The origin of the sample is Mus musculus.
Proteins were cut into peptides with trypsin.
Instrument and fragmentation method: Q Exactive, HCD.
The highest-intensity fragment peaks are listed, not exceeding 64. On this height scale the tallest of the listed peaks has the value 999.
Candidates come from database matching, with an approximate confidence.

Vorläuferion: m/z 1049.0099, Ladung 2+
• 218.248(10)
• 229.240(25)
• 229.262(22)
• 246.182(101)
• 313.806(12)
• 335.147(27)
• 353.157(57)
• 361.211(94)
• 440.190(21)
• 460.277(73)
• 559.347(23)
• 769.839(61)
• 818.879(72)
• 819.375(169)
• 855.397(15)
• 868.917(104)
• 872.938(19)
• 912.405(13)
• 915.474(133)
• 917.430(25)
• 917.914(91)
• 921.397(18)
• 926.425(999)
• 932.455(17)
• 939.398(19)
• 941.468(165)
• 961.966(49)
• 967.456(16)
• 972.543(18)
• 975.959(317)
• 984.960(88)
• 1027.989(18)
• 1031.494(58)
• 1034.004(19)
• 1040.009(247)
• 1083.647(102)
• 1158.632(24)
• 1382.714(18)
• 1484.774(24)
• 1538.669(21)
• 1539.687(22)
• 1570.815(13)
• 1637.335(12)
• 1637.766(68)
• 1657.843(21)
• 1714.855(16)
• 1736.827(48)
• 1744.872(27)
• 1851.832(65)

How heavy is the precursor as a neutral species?
That works out to 2096.005 Da: (m/z − 1.00728) × 2.

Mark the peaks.
926.43 [b16^2]; 975.96 [b17^2]; 1040.01 [prec-H2O^2]; 819.38 [b14^2]; 941.47 [y16^2]; 868.92 [b15^2]; 246.18 [y2]; 361.21 [y3]; 917.91 [b16-NH3^2]; 460.28 [y4]; 1637.77 [b14]; 1851.83 [b16]; 769.84 [b13^2]; 353.16 [b3]; 1736.83 [b15]; 335.15 [b3-H2O]; 1744.87 [y15]; 917.43 [b16-H2O^2]; 1158.63 [y9]; 559.35 [y5]; 440.19 [b4]; 1657.84 [y14]; 1538.67 [b13]; 872.94 [y15^2]; 939.40 [b9]; 972.54 [y8]; 921.40 [b9-H2O]; 1382.71 [y11]; 932.46 [y16-H2O^2]; 967.46 [b17-NH3^2]; 1570.82 [y13]

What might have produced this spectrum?
SQHSSSTSHWRQEVVDVK
Assignment confidence: 0.99

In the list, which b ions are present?
b3, b4, b9, b13, b14, b15, b16 and b17.

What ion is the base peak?
m/z 926.425, ion b16^2, the first 16 residues (SQHSSSTSHWRQEVVD), charge 2+.

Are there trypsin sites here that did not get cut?
1 in total, after R11.